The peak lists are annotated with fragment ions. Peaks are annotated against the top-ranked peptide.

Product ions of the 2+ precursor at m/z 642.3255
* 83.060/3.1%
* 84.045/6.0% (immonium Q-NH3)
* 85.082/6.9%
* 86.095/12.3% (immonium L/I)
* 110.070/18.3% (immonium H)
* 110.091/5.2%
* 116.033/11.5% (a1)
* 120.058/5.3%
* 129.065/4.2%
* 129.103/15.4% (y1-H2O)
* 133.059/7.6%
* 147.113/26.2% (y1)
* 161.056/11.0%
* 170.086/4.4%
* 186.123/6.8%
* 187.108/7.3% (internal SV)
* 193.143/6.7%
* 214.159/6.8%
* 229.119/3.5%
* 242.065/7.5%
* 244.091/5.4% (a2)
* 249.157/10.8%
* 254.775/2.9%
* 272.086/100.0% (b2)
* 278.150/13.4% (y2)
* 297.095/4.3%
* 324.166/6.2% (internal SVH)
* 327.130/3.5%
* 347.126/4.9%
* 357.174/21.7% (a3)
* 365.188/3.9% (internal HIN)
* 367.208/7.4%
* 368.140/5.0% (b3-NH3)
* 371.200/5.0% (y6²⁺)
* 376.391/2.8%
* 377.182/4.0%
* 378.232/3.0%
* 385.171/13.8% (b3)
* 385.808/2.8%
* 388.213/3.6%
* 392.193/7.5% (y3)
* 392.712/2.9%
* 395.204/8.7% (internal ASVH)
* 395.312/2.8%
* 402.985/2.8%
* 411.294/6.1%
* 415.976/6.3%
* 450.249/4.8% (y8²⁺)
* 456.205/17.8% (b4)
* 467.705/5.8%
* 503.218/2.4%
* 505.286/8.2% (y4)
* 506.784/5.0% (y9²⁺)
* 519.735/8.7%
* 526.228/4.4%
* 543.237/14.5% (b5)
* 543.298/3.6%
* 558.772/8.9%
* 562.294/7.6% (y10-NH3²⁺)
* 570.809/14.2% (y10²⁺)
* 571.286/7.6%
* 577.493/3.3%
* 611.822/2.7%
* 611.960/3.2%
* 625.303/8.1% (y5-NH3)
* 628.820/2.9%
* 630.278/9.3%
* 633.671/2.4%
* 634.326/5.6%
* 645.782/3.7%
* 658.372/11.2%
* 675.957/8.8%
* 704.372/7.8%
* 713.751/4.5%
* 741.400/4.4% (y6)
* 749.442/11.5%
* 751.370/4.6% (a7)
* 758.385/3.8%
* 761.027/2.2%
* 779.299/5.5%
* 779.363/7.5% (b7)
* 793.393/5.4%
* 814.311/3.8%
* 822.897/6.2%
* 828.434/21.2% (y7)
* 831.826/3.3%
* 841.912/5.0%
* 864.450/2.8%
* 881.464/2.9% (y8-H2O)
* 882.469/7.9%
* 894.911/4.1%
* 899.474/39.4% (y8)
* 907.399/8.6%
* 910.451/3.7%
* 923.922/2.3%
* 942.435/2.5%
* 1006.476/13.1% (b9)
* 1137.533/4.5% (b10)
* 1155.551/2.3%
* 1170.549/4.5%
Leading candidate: (fo)-DQLASVHINMK (probable, 90%)
Chemical formula: C54H90N16O18S | Theoretical neutral mass: 1282.6340 Da | Error: +1.9 ppm | Matched intensity: 58% | Cleavages seen: 9 of 10 | Species: Haloferax mediterranei | Measured neutral mass: 1282.636 Da | Order taken from the database: V6-H7

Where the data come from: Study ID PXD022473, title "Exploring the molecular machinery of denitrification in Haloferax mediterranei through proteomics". Sample origin: Haloferax mediterranei ATCC 33500. Recorded for this sample: strain: R-4 (ATCC 33500); material: membrane fraction (detergent micelles); genotype: wild type; treatment: anaerobic with 50 mM nitrate (denitrifying); time: 6 days anaerobic incubation; medium: 20% salt water with 0.5% yeast extract; extract: Triton X-100 solubilised membrane proteins; method: reversed-phase peptide LC, positive ESI QTOF, Auto MS/MS. Proteolysis: trypsin. The peptide ions were fragmented by CID.